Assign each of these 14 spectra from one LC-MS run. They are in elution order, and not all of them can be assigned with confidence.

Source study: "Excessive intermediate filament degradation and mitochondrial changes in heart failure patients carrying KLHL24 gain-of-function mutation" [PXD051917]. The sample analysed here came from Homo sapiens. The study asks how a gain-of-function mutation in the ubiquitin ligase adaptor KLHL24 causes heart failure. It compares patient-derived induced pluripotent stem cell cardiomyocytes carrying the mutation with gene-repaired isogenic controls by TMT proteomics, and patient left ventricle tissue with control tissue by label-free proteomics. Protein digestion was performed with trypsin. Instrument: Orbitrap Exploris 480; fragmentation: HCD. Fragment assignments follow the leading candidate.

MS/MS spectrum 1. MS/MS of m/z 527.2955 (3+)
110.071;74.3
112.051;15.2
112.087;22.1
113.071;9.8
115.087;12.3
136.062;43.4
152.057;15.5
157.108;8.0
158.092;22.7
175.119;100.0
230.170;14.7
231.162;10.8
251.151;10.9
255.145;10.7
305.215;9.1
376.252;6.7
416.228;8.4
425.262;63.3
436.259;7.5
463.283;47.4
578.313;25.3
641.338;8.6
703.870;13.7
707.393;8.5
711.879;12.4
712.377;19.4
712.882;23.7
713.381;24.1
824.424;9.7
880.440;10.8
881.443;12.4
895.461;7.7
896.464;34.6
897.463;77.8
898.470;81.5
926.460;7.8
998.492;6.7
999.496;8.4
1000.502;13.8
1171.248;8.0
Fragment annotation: H immonium 110.071; R-NH3 immonium 112.087; y1-H2O 157.108; y1-NH3 158.092; y1 175.119; b1++ 231.162; tag ion 305.215; y3 425.262; b8++ 578.313; y5 641.338
Candidate peptides: {"(+304.21)-RQAAAHTDHLR": "90%"}
PTMs: a TMTpro tag on the N-terminus
Precursor mass error: -1.1 ppm
Taxon: Homo sapiens

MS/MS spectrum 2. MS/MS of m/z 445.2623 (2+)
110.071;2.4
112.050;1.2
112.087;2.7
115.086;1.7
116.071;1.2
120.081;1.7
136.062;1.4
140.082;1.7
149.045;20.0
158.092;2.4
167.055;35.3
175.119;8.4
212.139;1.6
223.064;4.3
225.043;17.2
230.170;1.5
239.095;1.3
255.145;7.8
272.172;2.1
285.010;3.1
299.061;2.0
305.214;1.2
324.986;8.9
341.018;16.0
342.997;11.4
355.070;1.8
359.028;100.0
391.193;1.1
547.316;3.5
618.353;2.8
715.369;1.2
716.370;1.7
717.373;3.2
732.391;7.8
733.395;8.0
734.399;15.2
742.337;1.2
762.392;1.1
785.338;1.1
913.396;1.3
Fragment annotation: R-NH3 immonium 112.087; y1-NH3 158.092; y1 175.119; y2-NH3 255.145; y2 272.172; tag ion 305.214; b4 547.316; b5 618.353
Candidate peptides: {"(+304.21)-GGAGAPR": "90%"}
PTMs: a TMTpro tag on the N-terminus
Precursor mass error: -0.2 ppm
Taxon: Homo sapiens

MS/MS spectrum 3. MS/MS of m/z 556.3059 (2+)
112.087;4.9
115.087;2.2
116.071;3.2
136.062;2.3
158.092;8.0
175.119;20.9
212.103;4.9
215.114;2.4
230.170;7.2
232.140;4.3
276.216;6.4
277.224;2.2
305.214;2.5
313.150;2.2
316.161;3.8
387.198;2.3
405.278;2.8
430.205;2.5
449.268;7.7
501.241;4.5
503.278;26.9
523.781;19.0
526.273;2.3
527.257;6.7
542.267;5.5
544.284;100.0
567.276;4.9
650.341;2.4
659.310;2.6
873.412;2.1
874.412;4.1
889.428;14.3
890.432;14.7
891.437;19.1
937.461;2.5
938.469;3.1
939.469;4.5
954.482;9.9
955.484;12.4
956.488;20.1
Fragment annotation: R-NH3 immonium 112.087; y1-NH3 158.092; y1 175.119; tag ion 305.214; b4 650.341
Candidate peptides: {"(+304.21)-SSGNTSVR": "90%"}
PTMs: a TMTpro tag on the N-terminus
Precursor mass error: +1.7 ppm
Taxon: Homo sapiens

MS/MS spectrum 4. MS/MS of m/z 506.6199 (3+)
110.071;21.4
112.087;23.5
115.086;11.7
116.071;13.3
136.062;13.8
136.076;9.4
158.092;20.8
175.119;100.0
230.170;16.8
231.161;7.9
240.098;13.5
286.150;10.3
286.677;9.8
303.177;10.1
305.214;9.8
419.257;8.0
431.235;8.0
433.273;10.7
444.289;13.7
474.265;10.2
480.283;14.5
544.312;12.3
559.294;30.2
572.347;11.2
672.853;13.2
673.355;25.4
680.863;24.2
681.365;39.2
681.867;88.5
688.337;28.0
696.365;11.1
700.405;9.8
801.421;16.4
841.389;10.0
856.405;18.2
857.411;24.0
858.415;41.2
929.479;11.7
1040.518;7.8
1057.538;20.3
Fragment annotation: R-NH3 immonium 112.087; y1-NH3 158.092; y1 175.119; b1++ 231.161; y2-NH3 286.150; b2-NH3++ 286.677; y2 303.177; tag ion 305.214; y3 431.235; b5++ 480.283; b6++ 544.312; y4 559.294; b2-NH3 572.347; y5 688.337; b3-NH3 700.405; y6 801.421; y7 929.479; y8-NH3 1040.518; y8 1057.538
Candidate peptides: {"(+304.21)-RQQLEQQQR": "99%"}
PTMs: a TMTpro tag on the N-terminus
Precursor mass error: -1.1 ppm
Taxon: Homo sapiens

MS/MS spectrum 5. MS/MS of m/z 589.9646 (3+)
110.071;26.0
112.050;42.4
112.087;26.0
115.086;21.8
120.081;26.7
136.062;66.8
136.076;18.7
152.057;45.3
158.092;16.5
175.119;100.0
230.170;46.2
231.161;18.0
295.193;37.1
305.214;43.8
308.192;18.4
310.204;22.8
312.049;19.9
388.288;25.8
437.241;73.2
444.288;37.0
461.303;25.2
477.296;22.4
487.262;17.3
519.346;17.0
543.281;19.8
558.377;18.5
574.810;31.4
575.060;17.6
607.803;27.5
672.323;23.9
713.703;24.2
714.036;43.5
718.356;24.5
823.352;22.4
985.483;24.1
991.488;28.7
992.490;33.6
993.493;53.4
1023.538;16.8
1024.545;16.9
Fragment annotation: R-NH3 immonium 112.087; y1-NH3 158.092; y1 175.119; tag ion 305.214; b2 461.303; y9 823.352
Candidate peptides: {"(+304.21)-VGPGGSSVGSGDASSSR": "60%"}

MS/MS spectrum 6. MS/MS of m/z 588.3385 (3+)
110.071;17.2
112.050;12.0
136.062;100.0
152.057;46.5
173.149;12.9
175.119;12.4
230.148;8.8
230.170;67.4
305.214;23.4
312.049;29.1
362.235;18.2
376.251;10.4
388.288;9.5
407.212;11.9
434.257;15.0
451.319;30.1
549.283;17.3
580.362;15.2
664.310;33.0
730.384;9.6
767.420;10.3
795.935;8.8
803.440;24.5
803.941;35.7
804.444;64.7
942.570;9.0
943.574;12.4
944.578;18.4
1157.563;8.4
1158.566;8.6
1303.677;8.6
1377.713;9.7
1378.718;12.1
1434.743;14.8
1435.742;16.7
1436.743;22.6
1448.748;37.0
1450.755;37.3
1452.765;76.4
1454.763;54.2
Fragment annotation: tag ion 305.214; b1 434.257; y1 451.319; b2 549.283; y2 580.362; b3 664.310
Candidate peptides: {"(+304.21)-EDDSK(+304.21)EK(+304.21)": "90%"}
PTMs: a TMTpro tag on the N-terminus, a TMTpro tag on K5 and a TMTpro tag on K7
Precursor mass error: +0.4 ppm
Taxon: Homo sapiens

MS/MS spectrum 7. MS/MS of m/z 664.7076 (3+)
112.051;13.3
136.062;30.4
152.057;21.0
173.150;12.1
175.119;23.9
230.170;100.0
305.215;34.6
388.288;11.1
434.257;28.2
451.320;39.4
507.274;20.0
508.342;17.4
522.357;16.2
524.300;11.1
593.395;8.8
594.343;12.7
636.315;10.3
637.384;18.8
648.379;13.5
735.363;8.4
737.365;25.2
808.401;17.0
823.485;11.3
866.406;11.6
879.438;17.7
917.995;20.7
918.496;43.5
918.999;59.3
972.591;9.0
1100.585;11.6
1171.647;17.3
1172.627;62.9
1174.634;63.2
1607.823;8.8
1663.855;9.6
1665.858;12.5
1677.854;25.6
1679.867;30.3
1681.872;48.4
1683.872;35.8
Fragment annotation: tag ion 305.215; b1 434.257; y1 451.320; y2 508.342; y3 637.384; b4 737.365; b5 866.406
Candidate peptides: {"(+304.21)-ESSEEGK(+304.21)EGK(+304.21)": "90%"}
PTMs: a TMTpro tag on the N-terminus, a TMTpro tag on K7 and a TMTpro tag on K10
Precursor mass error: +0.8 ppm
Taxon: Homo sapiens

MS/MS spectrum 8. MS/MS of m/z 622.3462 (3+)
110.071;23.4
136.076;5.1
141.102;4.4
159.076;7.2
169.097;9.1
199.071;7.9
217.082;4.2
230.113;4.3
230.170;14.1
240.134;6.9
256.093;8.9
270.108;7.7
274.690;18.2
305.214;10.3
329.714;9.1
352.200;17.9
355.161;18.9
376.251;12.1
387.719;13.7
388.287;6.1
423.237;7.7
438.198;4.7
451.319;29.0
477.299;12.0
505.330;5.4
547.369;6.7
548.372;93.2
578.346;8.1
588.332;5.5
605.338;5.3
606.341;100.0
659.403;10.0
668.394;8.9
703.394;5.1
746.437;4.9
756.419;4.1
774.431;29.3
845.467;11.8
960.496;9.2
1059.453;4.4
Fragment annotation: int(PA-CO) 141.102; int(TG) 159.076; int(PA) 169.097; int(DT-H2O) 199.071; int(DT) 217.082; int(TGA) 230.113; int(PAA) 240.134; y2++ 274.690; tag ion 305.214; int(PAAD) 355.161; b1 376.251; y1 451.319; b2 477.299; y2 548.372; a3 578.346; b3-H2O 588.332; b3 606.341; y3-NH3 659.403; b4 703.394; a5 746.437; b5-H2O 756.419; b5 774.431; b6 845.467; b7 960.496
Candidate peptides: {"(+304.21)-ATEPAADTGAQPK(+304.21)": "99%"}
PTMs: a TMTpro tag on the N-terminus and a TMTpro tag on K13
Precursor mass error: -1.1 ppm
Taxon: Homo sapiens

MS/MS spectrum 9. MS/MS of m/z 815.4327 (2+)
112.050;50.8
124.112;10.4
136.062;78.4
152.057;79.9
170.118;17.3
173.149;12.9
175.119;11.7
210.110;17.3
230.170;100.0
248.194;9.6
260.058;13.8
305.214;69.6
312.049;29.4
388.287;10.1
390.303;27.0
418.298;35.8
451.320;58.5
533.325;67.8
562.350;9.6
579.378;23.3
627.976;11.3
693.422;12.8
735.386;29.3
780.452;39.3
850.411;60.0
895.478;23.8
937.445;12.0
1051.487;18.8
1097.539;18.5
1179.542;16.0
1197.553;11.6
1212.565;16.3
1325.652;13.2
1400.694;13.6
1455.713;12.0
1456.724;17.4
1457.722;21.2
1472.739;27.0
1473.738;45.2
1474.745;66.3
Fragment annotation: tag ion 305.214; a1 390.303; b1 418.298; y1 451.320; b2 533.325; y2-NH3 562.350; y2 579.378; y3 693.422; b4 735.386; y4 780.452; b5 850.411; y5 895.478; b6 937.445; b7 1051.487; y7 1097.539; b8 1179.542; y8 1212.565
Candidate peptides: {"(+304.21)-LDSDDSNQK(+304.21)": "99%"}
PTMs: a TMTpro tag on the N-terminus and a TMTpro tag on K9
Precursor mass error: +0.4 ppm
Taxon: Homo sapiens

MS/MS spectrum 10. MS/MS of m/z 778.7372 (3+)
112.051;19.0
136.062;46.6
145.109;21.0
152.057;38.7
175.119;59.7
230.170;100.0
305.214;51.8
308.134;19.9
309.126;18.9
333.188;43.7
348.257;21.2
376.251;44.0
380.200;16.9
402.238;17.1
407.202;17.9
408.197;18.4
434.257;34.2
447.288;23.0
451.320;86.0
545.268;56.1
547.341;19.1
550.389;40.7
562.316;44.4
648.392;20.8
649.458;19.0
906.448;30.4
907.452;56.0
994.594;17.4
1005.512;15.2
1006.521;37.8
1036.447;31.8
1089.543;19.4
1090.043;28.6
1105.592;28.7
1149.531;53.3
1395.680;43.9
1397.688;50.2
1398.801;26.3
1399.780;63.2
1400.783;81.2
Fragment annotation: y1 175.119; tag ion 305.214; b4++ 402.238; y5 545.268
Candidate peptides: {"(+304.21)-RVQDLSAGGQGSLTDSGPER": "60%"}
Probable second peptide in the scan: (+304.21)-AADTNEVVK(+304.21) (2+), giving b2 447.288; y1 451.320; y2 550.389; b3 562.316; y3 649.458; b6 906.448; b7 1005.512

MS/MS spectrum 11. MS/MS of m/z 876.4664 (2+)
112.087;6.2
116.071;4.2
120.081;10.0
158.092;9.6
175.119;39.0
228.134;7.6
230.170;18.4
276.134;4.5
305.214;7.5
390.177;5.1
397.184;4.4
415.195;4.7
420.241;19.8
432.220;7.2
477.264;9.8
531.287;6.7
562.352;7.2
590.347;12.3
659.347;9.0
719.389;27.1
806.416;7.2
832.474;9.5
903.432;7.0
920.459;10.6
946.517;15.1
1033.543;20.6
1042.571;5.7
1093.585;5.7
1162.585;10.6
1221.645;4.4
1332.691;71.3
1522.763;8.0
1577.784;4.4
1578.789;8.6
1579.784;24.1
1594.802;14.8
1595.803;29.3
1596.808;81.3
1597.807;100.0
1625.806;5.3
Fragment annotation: R-NH3 immonium 112.087; F immonium 120.081; y1-NH3 158.092; y1 175.119; int(IN) 228.134; int(FQ) 276.134; tag ion 305.214; int(NFQ) 390.177; y3-NH3 415.195; b1 420.241; y3 432.220; b2 477.264; y4 531.287; a3 562.352; b3 590.347; y5 659.347; b4 719.389; y6 806.416; b5 832.474; y7-NH3 903.432; y7 920.459; b6 946.517; y8 1033.543; b7 1093.585; y9 1162.585; b8 1221.645; y11 1332.691
Candidate peptides: {"(+304.21)-DGIEINFQVQER": "99%"}
PTMs: a TMTpro tag on the N-terminus
Precursor mass error: +0.5 ppm
Taxon: Homo sapiens

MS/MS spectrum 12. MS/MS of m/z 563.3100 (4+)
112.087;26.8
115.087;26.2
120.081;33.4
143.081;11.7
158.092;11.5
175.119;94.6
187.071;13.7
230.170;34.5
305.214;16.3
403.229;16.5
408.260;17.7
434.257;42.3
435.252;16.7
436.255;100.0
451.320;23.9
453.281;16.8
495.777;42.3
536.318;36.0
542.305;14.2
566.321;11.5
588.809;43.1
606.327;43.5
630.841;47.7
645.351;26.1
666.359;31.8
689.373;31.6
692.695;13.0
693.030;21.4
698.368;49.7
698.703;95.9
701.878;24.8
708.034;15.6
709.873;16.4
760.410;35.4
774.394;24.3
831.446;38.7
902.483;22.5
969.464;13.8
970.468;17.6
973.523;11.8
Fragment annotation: R-NH3 immonium 112.087; int(AA-CO) 115.087; F immonium 120.081; int(AA) 143.081; y1-NH3 158.092; y1 175.119; int(GE) 187.071; tag ion 305.214; y3 403.229; b1 434.257; y9++ 495.777; y4-NH3 542.305; b7++ 566.321; y11++ 588.809; y16+++ 606.327; b8++ 630.841; y12++ 645.351; b9++ 666.359; y5-NH3 689.373; b10++ 701.878; y13++ 709.873; y6-NH3 760.410; y14++ 774.394; y7-NH3 831.446; y8-NH3 902.483; y9-NH3 973.523
Candidate peptides: {"(+304.21)-ELREELGEAAAAFRVER": "99%"}
PTMs: a TMTpro tag on the N-terminus
Precursor mass error: +0.9 ppm
Taxon: Homo sapiens

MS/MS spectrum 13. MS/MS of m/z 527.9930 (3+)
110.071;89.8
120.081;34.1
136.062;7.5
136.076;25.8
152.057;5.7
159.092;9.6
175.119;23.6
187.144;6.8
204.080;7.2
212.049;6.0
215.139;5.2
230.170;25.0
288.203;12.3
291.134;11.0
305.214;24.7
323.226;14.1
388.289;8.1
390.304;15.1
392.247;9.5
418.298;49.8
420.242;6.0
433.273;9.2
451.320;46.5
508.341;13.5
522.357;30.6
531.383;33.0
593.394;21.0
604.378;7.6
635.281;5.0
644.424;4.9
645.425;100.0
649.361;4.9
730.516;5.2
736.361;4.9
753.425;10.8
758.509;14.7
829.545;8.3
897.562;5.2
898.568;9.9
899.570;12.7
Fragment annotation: tag ion 305.214; a1 390.304; b1 418.298; y1 451.320; y2 522.357; b2 531.383; y3 593.394; b3 645.425; a4 730.516; y4 753.425; b4 758.509; b5 829.545
Candidate peptides: {"(+304.21)-LLNIAC(+57.02)AAK(+304.21)": "99%"}
PTMs: a TMTpro tag on the N-terminus, carbamidomethylation on C6 and a TMTpro tag on K9
Precursor mass error: +0.2 ppm

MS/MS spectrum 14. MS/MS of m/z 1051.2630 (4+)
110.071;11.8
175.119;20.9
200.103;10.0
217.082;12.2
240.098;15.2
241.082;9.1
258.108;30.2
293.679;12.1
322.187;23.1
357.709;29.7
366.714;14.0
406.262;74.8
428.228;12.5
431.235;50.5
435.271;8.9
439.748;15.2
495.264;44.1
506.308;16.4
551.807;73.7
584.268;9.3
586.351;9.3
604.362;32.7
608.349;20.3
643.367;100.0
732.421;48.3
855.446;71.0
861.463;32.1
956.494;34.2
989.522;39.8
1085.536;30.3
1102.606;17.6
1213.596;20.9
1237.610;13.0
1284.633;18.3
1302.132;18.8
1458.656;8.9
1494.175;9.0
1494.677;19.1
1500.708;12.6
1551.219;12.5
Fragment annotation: H immonium 110.071; y1 175.119; int(AQ) 200.103; int(SE) 217.082; int(QE-H2O) 240.098; int(QE) 258.108; y2 322.187; b1 406.262; y7++ 428.228; y3 435.271; y4 506.308; int(PTQEQ) 584.268; b3-H2O 586.351; b3 604.362; y5 643.367; b4 732.421; y7 855.446; b5 861.463; y8 956.494; b6 989.522; y9 1085.536; b7 1102.606; y10 1213.596; b21++ 1237.610; y11 1284.633; b22++ 1302.132; y27++ 1458.656; y28++ 1494.175; y28++ 13C 1494.677; y13 1500.708
Candidate peptides: {"(+304.21)-TPTQEQLLAAAMAAARGEDEDEVSEAQETPDHAIFR": "99%"}
PTMs: a TMTpro tag on the N-terminus
Precursor mass error: +0.8 ppm
Taxon: Homo sapiens